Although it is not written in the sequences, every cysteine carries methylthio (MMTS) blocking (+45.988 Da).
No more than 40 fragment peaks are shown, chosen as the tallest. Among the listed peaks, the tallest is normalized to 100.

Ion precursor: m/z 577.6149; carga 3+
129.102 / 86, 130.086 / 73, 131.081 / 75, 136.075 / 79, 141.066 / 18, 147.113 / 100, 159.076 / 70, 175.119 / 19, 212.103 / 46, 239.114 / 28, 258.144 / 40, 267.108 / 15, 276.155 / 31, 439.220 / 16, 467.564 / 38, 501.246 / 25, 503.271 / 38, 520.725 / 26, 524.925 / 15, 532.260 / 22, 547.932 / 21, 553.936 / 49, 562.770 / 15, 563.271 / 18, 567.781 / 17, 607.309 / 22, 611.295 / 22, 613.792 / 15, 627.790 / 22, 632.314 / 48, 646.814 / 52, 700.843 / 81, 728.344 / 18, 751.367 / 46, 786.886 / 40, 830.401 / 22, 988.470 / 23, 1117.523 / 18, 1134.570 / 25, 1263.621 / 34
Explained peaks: y1 147.113 | y1-H2O 129.102 | y11^2 700.843 | Y immonium 136.075 | a2 131.081 | y1-NH3 130.086 | b2 159.076 | b12^2 646.814 | y14^3 553.936 | y10^2 632.314 | y12^2 751.367 | b3-H2O 212.103 | y2-H2O 258.144 | y13^2 786.886 | y8^2 503.271 | y10 1263.621 | y2 276.155 | int. TH 239.114 | y12^3 501.246 | y9 1134.570 | y5 607.309 | y14^2 830.401 | b11^2 611.295 | b2-H2O 141.066 | b13^2 728.344 | b10^2 M+1 563.271 | y3 439.220 | y13^3 524.925 | int. HE 267.108 | b10^2 562.770
Candidate peptides: {"ASATHEEIREPAYEK": 0.99}
Mods: none; Chemical formula: C74H115N21O27; Theoretical neutral mass: 1729.8271 Da; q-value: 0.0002

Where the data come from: The biological source of the sample is Marchantia polymorpha. Protease used: trypsin. MS/MS on Orbitrap Exploris 480, fragmentation by HCD.